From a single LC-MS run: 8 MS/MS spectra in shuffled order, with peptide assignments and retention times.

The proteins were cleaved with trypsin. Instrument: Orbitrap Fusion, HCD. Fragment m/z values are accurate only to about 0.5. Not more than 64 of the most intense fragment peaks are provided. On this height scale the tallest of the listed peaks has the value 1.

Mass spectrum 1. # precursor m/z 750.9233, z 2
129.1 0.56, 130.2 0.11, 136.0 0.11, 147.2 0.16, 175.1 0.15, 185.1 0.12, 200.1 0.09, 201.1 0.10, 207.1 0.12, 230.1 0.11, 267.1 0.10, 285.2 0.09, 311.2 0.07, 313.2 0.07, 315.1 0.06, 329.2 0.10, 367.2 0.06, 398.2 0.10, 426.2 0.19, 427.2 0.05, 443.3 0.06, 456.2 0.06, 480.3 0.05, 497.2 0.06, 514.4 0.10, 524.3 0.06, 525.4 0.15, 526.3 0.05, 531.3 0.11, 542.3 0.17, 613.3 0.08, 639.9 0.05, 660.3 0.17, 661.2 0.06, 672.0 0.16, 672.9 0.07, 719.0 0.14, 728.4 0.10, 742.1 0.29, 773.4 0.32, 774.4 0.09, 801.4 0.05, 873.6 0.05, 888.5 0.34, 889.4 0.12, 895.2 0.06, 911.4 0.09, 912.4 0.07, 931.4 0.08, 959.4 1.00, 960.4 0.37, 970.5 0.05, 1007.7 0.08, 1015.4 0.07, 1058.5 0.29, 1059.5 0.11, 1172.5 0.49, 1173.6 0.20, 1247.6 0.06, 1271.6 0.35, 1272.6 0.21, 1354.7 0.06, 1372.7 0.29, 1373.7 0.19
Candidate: KTVNVADIESVVAR
Reliability: 0.99
Other contenders: n/a
Interpreted peaks: y1 = 175.1, b2 = 230.1, b3-H2O = 311.2, b3 = 329.2, b4-NH3 or y4-H2O = 426.2, b4 = 443.3, y9^2 = 480.3, b5-H2O = 524.3, b5-NH3 = 525.4, b5-NH3 isotope = 526.3, y5 = 531.3, b5 = 542.3, b6 = 613.3, y6 = 660.3, y6 isotope = 661.2, b7 = 728.4, parent-H2O^2 = 742.1, y7 = 773.4, y7 isotope = 774.4, y8 = 888.5, y8 isotope = 889.4, y9 = 959.4, y9 isotope = 960.4, b9 = 970.5, y10 = 1058.5, y10 isotope = 1059.5, y11 = 1172.5, y11 isotope = 1173.6, y12 = 1271.6, y12 isotope = 1272.6, y13-H2O = 1354.7, y13 = 1372.7, y13 isotope = 1373.7
RT: 45.2 min

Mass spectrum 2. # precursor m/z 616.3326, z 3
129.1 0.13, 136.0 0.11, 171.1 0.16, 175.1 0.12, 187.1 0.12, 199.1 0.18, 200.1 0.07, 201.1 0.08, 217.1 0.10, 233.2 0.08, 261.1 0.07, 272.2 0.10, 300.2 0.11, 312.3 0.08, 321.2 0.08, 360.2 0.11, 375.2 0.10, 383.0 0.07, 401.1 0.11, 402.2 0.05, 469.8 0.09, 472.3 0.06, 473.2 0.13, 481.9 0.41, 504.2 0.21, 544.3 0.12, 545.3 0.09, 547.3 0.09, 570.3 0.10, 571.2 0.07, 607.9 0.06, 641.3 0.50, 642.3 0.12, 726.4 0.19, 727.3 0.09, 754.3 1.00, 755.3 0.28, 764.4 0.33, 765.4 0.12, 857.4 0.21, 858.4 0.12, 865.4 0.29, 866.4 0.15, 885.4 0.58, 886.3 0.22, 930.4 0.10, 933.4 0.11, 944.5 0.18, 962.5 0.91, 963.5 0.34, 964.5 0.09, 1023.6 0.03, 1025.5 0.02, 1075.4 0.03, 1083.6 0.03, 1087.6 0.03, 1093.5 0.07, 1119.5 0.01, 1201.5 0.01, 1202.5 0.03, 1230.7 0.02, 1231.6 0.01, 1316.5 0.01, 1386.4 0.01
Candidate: QARVDAIMPTFIETVR
Reliability: 0.99
Other contenders: n/a
Interpreted peaks: y1 = 175.1, b6^2 = 321.2, y3 = 375.2, y8-NH3^2 or y8-H2O^2 = 473.2, y8^2 = 481.9, y4 = 504.2, y9^2 = 547.3, b5 = 570.3, b6 = 641.3, b6 isotope = 642.3, a7 = 726.4, b7 = 754.3, b7 isotope = 755.3, y6 = 764.4, y6 isotope = 765.4, y7 = 865.4, y7 isotope = 866.4, b8 = 885.4, b8 isotope = 886.3, y8-H2O = 944.5, y8 = 962.5, y8 isotope = 963.5, b10 = 1083.6, y9 = 1093.5, b11 = 1230.7, b11 isotope = 1231.6
RT: 65.8 min

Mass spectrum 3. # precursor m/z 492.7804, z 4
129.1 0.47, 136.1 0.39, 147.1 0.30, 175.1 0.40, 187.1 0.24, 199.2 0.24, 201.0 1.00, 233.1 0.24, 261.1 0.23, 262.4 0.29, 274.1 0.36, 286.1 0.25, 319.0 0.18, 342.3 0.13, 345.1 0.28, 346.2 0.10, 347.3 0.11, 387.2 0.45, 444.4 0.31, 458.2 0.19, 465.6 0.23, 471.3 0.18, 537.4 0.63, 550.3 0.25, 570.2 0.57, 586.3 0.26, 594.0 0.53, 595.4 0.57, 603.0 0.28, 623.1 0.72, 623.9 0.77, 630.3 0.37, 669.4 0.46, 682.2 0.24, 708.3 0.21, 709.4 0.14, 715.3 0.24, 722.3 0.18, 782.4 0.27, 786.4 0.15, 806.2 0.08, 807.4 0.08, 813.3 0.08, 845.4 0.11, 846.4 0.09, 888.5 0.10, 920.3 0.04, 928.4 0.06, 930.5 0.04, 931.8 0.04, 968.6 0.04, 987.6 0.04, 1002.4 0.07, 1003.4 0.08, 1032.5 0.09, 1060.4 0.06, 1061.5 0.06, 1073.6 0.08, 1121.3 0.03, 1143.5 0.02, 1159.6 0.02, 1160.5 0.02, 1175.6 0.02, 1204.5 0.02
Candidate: ARNIDVLIADTAGRLQNK
Reliability: 0.99
Other contenders: n/a
Interpreted peaks: y1-H2O = 129.1, y1 = 147.1, y2 = 261.1, b5^2 = 286.1, b3 = 342.3, y8^2 = 444.4, y10^2 = 537.4, b5 = 570.2, y11^2 = 594.0, b6 = 669.4, y6 = 715.3, b7 = 782.4, y7 = 786.4, b16-H2O^2 = 845.4, y9 = 1002.4, y10 = 1073.6
RT: 47.9 min

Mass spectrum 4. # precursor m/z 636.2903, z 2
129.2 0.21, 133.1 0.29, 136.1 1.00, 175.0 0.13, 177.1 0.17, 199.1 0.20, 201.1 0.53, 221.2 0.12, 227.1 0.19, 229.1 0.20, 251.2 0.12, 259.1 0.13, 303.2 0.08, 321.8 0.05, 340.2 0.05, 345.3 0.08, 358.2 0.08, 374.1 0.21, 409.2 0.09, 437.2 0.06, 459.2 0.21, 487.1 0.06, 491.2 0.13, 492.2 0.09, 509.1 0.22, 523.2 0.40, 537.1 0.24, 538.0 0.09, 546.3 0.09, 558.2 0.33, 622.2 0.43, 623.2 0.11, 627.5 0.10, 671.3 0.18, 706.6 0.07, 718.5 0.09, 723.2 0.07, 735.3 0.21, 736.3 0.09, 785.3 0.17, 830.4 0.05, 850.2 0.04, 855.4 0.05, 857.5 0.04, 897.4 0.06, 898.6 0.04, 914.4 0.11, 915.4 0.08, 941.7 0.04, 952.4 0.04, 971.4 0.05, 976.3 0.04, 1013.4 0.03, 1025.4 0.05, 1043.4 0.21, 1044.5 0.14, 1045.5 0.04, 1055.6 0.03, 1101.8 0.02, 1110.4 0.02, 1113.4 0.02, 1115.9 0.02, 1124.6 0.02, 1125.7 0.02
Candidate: [-17.0265]-QFDYLVNSM[+15.9949]R
Reliability: 0.99
Other contenders: n/a
Interpreted peaks: immonium Y = 136.1, y1 = 175.0, b2 = 259.1, b3 = 374.1, y3 = 409.2, a4 = 509.1, y4 = 523.2, b4 = 537.1, b4 isotope = 538.0, y5 = 622.2, y5 isotope = 623.2, parent-H2O^2 = 627.5, y6 = 735.3, y6 isotope = 736.3, y8 = 1013.4
RT: 84.4 min

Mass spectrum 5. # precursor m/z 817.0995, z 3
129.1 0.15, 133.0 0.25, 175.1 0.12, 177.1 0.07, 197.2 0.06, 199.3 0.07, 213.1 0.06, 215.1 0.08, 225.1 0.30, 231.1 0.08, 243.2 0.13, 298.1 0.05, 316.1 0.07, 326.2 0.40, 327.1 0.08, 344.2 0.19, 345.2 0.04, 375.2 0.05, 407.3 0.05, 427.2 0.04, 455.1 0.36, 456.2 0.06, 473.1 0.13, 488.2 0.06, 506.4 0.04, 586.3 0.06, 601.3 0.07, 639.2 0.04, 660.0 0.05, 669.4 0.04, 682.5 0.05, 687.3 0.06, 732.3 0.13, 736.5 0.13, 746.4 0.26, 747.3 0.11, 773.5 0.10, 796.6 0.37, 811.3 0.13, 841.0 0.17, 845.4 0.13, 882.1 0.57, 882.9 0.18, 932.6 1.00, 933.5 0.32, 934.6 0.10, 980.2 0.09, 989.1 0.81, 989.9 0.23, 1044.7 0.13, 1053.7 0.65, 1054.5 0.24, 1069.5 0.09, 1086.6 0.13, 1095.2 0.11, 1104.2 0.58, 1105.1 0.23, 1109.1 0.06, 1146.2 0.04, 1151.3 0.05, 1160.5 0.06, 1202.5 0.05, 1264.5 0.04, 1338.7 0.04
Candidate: [+42.0106]-SLTELTGNPRHDQLLMLIAER
Reliability: 0.99
Other contenders: n/a
Interpreted peaks: y1 = 175.1, a2 = 215.1, b2-H2O = 225.1, b2 = 243.2, a3 = 316.1, b3-H2O = 326.2, b3 = 344.2, y3 = 375.2, b4-H2O or b12^3 = 455.1, b4 = 473.1, y4 = 488.2, b5 = 586.3, b6-H2O = 669.4, b12^2 = 682.5, b6 = 687.3, y6 = 732.3, y19^3 = 736.5, b13^2 = 746.4, y13^2 = 796.6, parent-H2O^3 = 811.3, y7 = 845.4, y15^2 = 882.1, y16^2 = 932.6, y17^2 = 989.1, y18-H2O^2 = 1044.7, y18^2 = 1053.7, y9-NH3 = 1069.5, y9 = 1086.6, y19-H2O^2 = 1095.2, y19^2 = 1104.2, y20^2 = 1160.5, y11 = 1338.7
RT: 90.1 min

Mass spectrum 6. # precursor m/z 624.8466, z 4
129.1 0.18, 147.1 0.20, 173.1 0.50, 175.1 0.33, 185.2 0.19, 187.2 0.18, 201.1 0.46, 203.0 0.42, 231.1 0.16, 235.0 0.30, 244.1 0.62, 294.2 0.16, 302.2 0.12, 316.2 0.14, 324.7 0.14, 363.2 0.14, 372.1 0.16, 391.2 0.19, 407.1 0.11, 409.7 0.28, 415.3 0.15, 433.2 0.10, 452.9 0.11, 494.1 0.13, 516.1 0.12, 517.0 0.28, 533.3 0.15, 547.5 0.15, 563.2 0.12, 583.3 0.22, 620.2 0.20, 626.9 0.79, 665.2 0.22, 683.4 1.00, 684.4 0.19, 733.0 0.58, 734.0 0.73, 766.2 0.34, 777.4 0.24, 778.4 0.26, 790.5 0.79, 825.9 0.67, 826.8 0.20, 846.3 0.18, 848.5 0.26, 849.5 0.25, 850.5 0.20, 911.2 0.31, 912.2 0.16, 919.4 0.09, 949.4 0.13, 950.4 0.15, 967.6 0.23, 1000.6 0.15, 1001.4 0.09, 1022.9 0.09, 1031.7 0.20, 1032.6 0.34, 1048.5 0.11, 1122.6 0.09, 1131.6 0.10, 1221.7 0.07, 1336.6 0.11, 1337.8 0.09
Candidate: ISPHQLGLADVLSALRFTGEFPK
Reliability: 0.99
Other contenders: n/a
Interpreted peaks: y1-H2O = 129.1, y1 = 147.1, a2 = 173.1, b2 = 201.1, y2 = 244.1, y3 = 391.2, b10^2 = 517.0, b5 = 563.2, y11^2 = 626.9, y12^2 = 683.4, y13^2 = 733.0, y20^3 = 734.0, y21^3 = 766.2, y14^2 = 790.5, y15^2 = 825.9, b8 = 846.3, y17^2 = 911.2, y18^2 = 967.6, y19^2 = 1031.7, b10 = 1032.6, b11 = 1131.6
RT: 97.1 min

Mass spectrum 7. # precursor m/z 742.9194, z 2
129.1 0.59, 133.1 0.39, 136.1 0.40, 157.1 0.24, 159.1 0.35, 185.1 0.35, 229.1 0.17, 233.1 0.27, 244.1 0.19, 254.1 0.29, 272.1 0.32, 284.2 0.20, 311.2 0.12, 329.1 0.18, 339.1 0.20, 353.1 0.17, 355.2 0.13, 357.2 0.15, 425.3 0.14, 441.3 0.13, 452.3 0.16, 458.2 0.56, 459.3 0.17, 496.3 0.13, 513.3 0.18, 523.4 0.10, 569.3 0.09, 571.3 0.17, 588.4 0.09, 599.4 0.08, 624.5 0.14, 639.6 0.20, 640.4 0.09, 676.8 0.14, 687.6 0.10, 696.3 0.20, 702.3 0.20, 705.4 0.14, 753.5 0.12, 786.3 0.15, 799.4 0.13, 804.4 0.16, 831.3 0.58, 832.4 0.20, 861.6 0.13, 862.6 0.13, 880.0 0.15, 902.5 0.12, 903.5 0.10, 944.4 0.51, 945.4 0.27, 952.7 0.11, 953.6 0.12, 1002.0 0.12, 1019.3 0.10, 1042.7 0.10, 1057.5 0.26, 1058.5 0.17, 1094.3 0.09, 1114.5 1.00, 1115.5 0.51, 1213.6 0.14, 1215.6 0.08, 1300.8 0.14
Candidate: LASVGLIEMIPWR
Reliability: 0.99
Other contenders: n/a
Interpreted peaks: a2 or y1-H2O = 157.1, immonium W = 159.1, b2 = 185.1, a3 = 244.1, b3-H2O = 254.1, b3 = 272.1, b4-H2O = 353.1, y3 = 458.2, y3 isotope = 459.3, a6 = 513.3, y4 = 571.3, y5 = 702.3, y6 = 831.3, y6 isotope = 832.4, y7 = 944.4, y7 isotope = 945.4, y8 = 1057.5, y8 isotope = 1058.5, y9 = 1114.5, y9 isotope = 1115.5, y10 = 1213.6, y11 = 1300.8
RT: 98.4 min

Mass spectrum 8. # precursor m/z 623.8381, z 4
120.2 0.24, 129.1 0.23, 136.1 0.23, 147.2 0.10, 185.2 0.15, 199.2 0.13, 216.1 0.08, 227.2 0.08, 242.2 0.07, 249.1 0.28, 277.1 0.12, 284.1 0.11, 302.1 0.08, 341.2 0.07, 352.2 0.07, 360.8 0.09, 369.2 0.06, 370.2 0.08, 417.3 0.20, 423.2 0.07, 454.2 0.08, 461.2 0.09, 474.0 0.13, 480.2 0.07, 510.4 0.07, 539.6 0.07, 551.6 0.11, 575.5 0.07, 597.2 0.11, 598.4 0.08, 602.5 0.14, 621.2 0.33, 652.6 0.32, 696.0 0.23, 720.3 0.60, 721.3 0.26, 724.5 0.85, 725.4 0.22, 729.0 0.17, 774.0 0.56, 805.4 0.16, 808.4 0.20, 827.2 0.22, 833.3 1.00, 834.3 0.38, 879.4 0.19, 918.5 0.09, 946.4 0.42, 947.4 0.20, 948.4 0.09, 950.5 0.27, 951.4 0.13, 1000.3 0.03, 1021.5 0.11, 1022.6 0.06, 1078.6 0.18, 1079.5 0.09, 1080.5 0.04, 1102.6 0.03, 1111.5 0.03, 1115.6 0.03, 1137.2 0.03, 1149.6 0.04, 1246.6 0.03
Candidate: RDAYDVLIVGSGPAGAAAAIYSARK
Reliability: 0.99
Other contenders: n/a
Interpreted peaks: a1 or y1-H2O = 129.1, immonium Y = 136.1, y1 = 147.2, b6^2 = 360.8, y6^2 = 369.2, b7^2 = 417.3, y4 = 461.2, b8^2 = 474.0, y12^2 = 575.5, b5 = 621.2, y14^2 = 652.6, y15^2 = 696.0, b6 = 720.3, b6 isotope = 721.3, y16^2 = 724.5, y17^2 = 774.0, a7 = 805.4, y7 = 808.4, b7 = 833.3, b7 isotope = 834.3, y8 = 879.4, b8 = 946.4, b8 isotope = 947.4, y9 = 950.5, y9 isotope = 951.4, y10 = 1021.5, y10 isotope = 1022.6, y11 = 1078.6, y11 isotope = 1079.5, b10 = 1102.6, y23^2 = 1111.5, y12 = 1149.6
RT: 64.9 min